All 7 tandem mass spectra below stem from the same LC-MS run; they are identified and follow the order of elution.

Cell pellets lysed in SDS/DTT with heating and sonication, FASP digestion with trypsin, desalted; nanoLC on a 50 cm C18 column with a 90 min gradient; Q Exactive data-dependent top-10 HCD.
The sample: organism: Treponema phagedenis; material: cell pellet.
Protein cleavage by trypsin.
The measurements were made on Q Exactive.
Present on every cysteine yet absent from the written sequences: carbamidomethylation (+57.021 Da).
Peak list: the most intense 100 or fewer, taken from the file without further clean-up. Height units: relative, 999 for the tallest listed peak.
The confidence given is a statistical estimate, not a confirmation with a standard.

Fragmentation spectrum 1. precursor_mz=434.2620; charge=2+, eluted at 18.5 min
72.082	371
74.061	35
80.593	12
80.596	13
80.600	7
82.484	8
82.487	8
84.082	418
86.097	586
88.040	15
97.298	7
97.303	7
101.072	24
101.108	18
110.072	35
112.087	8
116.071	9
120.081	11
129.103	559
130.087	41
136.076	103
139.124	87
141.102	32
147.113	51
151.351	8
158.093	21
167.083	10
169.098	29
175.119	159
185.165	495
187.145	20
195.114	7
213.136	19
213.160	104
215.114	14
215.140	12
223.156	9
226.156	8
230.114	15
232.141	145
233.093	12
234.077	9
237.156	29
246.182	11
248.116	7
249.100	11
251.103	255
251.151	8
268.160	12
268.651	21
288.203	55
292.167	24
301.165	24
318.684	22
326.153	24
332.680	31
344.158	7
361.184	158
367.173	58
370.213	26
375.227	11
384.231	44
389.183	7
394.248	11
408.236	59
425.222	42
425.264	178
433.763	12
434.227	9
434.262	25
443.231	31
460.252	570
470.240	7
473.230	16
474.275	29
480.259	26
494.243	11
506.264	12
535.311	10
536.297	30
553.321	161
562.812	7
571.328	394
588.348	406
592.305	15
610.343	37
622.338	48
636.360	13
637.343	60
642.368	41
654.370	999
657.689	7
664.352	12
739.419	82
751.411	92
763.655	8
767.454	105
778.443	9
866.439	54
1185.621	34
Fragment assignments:
72.08 → Imm-V
84.08 → Imm-K-17
101.11 → a1
129.10 → y1-18
130.09 → y1-17
147.11 → y1
226.16 → b2
246.18 → y2
370.21 → y7(2+)
394.25 → b4
434.26 → prec(2+)
474.28 → y4
571.33 → y5
622.34 → b6
642.37 → y6
739.42 → y7
Likeliest peptide: KPAPPMVK (confidence 90%)
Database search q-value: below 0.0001 | Precursor neutral mass: 866.509 Da | Order taken from the database: P5-M6
Looks chimeric with: DYKVEGR (2+), giving y1 175.12, y2 232.14, y3 361.18, y4 460.25, b4 506.26, y5 588.35, y6 751.41

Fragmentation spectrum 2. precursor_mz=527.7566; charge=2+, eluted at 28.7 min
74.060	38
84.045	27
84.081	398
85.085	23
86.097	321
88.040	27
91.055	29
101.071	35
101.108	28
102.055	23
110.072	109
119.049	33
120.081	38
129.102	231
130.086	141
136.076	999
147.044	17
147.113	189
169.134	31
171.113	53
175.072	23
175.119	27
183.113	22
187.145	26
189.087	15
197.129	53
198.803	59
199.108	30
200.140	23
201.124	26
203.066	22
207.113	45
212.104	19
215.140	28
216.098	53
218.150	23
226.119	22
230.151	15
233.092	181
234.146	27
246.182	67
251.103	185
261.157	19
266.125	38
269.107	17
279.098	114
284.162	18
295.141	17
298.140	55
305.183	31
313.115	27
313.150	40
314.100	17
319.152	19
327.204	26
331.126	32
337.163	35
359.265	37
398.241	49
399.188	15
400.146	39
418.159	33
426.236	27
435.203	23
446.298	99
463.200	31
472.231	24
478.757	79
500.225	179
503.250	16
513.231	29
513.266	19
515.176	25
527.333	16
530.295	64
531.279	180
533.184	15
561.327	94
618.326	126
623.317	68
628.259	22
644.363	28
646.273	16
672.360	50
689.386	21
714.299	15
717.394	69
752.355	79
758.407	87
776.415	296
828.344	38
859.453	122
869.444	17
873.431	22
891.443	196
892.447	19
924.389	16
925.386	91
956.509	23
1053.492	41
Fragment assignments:
84.05 → Imm-Q-17
84.08 → Imm-K-17
85.09 → Imm-K-17 isotope
86.10 → Imm-L/I
88.04 → Imm-D
101.07 → Imm-Q
101.11 → Imm-K
129.10 → y1-18
130.09 → y1-17
136.08 → Imm-Y
147.11 → y1
175.07 → DS-28 internal
183.11 → SL-18 internal
201.12 → SL internal
203.07 → DS internal
215.14 → y4-17(2+)
216.10 → SQ internal
246.18 → y2
251.10 → a2
279.10 → b2
313.12 → DSQ-18 internal
331.13 → DSQ internal
359.27 → y3
418.16 → SQDS internal
446.30 → y4
561.33 → y5
672.36 → y6-17
689.39 → y6
758.41 → y7-18
776.42 → y7
873.43 → y8-18
891.44 → y8
892.45 → y8 isotope
Likeliest peptide: YDSQDSLVK (confidence 99%)
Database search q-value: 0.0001 | Precursor neutral mass: 1053.499 Da | Order taken from the database: none

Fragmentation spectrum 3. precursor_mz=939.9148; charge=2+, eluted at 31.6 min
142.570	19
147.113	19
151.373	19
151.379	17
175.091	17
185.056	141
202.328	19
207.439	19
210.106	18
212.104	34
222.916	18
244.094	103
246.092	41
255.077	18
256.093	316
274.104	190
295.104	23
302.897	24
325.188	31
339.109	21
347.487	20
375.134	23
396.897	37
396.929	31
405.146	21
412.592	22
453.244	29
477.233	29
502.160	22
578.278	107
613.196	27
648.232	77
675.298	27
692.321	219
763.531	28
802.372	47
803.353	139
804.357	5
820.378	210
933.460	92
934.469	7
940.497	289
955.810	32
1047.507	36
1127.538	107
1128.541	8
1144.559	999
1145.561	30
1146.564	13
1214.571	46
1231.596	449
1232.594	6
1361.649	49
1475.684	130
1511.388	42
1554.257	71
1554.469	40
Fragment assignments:
147.11 → y1
185.06 → b2-18
212.10 → PN internal
244.09 → NE internal
246.09 → MN internal
256.09 → b3-18
274.10 → b3
325.19 → PNI internal
375.13 → MNE internal
405.15 → b4
453.24 → PNIQ internal
477.23 → y4
502.16 → b5-17
578.28 → y5
648.23 → b6
675.30 → y6-17
692.32 → y6
802.37 → y7-18
803.35 → y14(2+)
820.38 → y7
933.46 → y8
934.47 → y8 isotope
1047.51 → y9
1127.54 → y10-17
1128.54 → y10-17 isotope
1144.56 → y10
1145.56 → y10 isotope
1146.56 → y10 2nd isotope
1214.57 → y11-17
1231.60 → y11
1232.59 → y11 isotope
Likeliest peptide: DSAMNESPNIQNTNTDK (confidence 99%)
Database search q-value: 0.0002 | Precursor neutral mass: 1877.815 Da | Order taken from the database: D1-A3, N5-E6, N14-D16

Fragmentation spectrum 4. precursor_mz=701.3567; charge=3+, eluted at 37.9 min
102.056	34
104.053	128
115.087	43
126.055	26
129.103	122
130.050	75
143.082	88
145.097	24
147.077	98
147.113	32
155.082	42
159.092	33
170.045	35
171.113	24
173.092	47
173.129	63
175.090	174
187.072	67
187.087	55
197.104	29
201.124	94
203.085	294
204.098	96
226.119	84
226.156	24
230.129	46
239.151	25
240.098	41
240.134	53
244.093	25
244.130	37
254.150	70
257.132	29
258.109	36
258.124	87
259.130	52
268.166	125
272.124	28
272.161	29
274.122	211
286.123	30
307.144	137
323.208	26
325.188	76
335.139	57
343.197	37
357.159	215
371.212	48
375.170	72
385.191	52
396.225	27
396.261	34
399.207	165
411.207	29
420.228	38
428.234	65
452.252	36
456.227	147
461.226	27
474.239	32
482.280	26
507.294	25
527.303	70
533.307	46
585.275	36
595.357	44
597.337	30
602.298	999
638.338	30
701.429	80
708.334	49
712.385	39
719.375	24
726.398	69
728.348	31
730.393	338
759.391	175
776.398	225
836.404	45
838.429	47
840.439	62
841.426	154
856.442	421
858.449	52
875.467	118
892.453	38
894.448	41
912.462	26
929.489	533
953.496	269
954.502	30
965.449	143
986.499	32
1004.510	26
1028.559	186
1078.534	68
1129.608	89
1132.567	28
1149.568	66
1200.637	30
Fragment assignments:
102.06 → Imm-E
129.10 → y1-18
147.11 → y1
159.09 → Imm-W
230.13 → a2
258.12 → b2
371.21 → b3
428.23 → WLQ internal
452.25 → PPEK internal
759.39 → y6
836.40 → b7
838.43 → y7-18
840.44 → b15-18(2+)
856.44 → y7
953.50 → y8
954.50 → y8 isotope
965.45 → b8
1078.53 → b9
1149.57 → b10
Likeliest peptide: AWLQAHEELAPPPEKEEK (confidence 99%)
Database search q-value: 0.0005 | Precursor neutral mass: 2101.048 Da | Order taken from the database: A1-W2, Q4-E7, P13-E17

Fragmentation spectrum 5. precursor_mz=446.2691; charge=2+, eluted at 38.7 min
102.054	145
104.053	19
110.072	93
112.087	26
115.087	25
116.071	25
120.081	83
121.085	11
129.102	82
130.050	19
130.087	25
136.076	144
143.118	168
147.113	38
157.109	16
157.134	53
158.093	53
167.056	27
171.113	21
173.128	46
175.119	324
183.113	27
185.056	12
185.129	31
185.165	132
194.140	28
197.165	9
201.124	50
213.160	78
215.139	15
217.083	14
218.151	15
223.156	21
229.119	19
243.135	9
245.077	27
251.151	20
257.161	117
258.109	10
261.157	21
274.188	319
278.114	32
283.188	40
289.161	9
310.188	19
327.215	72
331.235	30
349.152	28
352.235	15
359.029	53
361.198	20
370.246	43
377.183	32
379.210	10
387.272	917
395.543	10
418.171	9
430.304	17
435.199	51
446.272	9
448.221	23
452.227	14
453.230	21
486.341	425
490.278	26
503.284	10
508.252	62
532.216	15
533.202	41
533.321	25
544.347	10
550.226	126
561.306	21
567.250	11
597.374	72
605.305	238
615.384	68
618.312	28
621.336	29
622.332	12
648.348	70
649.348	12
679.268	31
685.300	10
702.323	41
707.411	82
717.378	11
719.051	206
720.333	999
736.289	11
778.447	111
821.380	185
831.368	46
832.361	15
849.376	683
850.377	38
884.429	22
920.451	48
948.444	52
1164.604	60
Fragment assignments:
129.10 → y1-18
130.09 → y1-17
136.08 → Imm-Y
147.11 → y1
157.13 → a2
185.13 → b2
201.12 → y2-17
218.15 → y2
331.24 → y3
430.30 → y4
446.27 → prec(2+)
544.35 → y5
561.31 → b5
707.41 → y6
778.45 → y7
Likeliest peptide: IAYNVLAK (confidence 90%)
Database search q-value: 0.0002 | Precursor neutral mass: 890.524 Da | Order taken from the database: none
Looks chimeric with: GIRYDDEVIVR (3+), giving b2 171.11, y1 175.12, y2 274.19, b3 327.22, y3 387.27, y4 486.34, b4 490.28, b5 605.31, y5 615.38, b6 720.33, b7 849.38, b8 948.44, y9 1164.60

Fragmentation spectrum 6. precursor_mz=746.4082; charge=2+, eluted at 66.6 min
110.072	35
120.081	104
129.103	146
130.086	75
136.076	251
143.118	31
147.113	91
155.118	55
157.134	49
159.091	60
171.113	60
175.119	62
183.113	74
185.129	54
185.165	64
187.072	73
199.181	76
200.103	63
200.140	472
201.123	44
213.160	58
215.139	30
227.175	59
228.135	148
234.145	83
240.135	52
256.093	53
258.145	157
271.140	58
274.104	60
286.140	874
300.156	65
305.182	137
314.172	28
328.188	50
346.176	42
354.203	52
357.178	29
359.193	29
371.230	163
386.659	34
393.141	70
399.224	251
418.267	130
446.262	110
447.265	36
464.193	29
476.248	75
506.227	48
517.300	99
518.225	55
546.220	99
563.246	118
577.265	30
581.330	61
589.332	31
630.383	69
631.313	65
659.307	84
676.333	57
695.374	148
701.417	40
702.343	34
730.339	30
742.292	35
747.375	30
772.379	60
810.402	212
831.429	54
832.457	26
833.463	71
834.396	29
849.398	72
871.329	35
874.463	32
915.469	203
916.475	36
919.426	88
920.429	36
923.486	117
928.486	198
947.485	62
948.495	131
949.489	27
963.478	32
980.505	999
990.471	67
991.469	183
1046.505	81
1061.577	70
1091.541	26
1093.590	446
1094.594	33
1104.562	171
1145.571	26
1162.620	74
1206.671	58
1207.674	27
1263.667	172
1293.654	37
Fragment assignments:
129.10 → y1-18
130.09 → y1-17
136.08 → Imm-Y
143.12 → IG-28 internal
147.11 → y1
157.13 → LA-28 internal
171.11 → IG internal
185.13 → LA internal
185.17 → VL-28 internal
187.07 → b2
199.18 → LI-28 internal
213.16 → VL internal
227.18 → LI internal
234.15 → y2
258.15 → a3
286.14 → b3
305.18 → y3
328.19 → DVL internal
371.23 → a4
393.14 → DNY internal
399.22 → b4
418.27 → y4
506.23 → IDNY internal
581.33 → y5
695.37 → y6
810.40 → y7
923.49 → y8
963.48 → y9-17
980.51 → y9
1093.59 → y10
1094.59 → y10 isotope
1206.67 → y11
1207.67 → y11 isotope
Likeliest peptide: ADVLIGIDNYLASK (confidence 99%)
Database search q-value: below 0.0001 | Precursor neutral mass: 1490.802 Da | Order taken from the database: A1-D2
Looks chimeric with: NITTIDMALAGLEK (2+), giving b2 228.14, y4 446.26, y5 517.30, y6 630.38, y7 701.42, y8 832.46, y9 947.49

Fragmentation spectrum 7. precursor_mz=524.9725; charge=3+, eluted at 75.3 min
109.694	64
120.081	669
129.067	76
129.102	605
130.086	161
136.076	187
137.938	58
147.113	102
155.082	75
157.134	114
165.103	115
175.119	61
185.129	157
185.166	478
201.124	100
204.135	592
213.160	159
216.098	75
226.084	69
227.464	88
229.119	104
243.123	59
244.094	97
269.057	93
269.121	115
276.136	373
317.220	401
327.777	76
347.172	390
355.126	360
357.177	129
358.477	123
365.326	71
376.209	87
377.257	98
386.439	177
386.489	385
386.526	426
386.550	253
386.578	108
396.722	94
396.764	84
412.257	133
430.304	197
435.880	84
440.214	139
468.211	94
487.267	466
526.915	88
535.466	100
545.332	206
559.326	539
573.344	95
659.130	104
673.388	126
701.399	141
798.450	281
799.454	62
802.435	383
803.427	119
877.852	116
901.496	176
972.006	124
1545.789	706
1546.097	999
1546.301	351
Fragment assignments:
120.08 → Imm-F
129.10 → y1-18
130.09 → y1-17
147.11 → y1
185.17 → a2
204.14 → y2
213.16 → b2
317.22 → y3
347.17 → FQA internal
357.18 → VEQ internal
412.26 → QALV internal
430.30 → y4
545.33 → y5
559.33 → b5
673.39 → y6
802.44 → y7
901.50 → y8
Likeliest peptide: LVFQALVEQDLLGK (confidence 99%)
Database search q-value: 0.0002 | Precursor neutral mass: 1571.896 Da | Order taken from the database: L1-V2, F3-A5